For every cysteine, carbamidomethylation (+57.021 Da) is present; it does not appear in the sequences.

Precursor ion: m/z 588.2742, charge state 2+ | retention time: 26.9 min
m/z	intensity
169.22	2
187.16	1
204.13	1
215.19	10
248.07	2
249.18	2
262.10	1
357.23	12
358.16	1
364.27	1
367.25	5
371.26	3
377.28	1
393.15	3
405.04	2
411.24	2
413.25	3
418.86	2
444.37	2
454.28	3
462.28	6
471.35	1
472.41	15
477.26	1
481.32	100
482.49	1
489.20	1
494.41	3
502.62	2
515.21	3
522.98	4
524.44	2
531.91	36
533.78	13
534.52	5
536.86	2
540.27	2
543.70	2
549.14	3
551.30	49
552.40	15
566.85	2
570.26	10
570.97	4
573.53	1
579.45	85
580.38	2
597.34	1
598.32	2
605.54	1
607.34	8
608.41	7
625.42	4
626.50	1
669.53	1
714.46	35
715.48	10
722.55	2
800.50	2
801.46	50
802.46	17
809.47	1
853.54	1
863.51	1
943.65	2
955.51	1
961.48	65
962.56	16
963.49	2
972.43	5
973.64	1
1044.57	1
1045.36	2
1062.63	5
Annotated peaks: y_3 +YGK = 367.25, y_4 +S = 454.28, y_5 +P = 551.30, y_6 +Y = 714.46, y_7 +S = 801.46, y_8 +C = 961.48, y_8^2 = 481.32, y_9 +T = 1062.63, y_9^2 = 531.91, b_2 +LT = 215.19, b_4 +CS = 462.28, b_5 +Y = 625.42, b_6 +P = 722.55, b_8 +SY = 972.43, y_8-18^2 = 472.41, b_3-18 = 357.23, b_5-18 = 607.34, parent-18^2 = 579.45, b_3-18 13C = 358.16, y_5 13C = 552.40, b_5 13C = 626.50, y_6 13C = 715.48, y_7 13C = 802.46, y_8 13C = 962.56
Best candidate: LTCSYPSYGK, 0.99
Mods: only the fixed ones
Elemental formula: C52H78N12O17S
Calculated mass: 1174.5329 Da
Precursor mass error: +0.8 ppm
Share of listed intensity explained: 82%
Specificity: one end was not made by the enzyme
Order taken from the database: G9-K10

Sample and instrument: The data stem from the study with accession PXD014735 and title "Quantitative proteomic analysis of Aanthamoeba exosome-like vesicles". Material from Acanthamoeba castellanii was analysed. The study characterises extracellular vesicles released by the free-living amoeba Acanthamoeba castellanii and tests their effects on host cells. Vesicles purified from culture supernatant were profiled by label-free LC-MS/MS proteomics in a single run. EVs isolated from cell-free PYG culture medium by centrifugation and exosome isolation reagent; 10 µg protein reduced, alkylated, trypsin digested in solution, desalted; nanoLC-LTQ-Orbitrap, CID, label-free. The peptides come from proteins digested with trypsin. Acquired on LTQ Orbitrap with CID. Fragment tolerance: 0.5 m/z.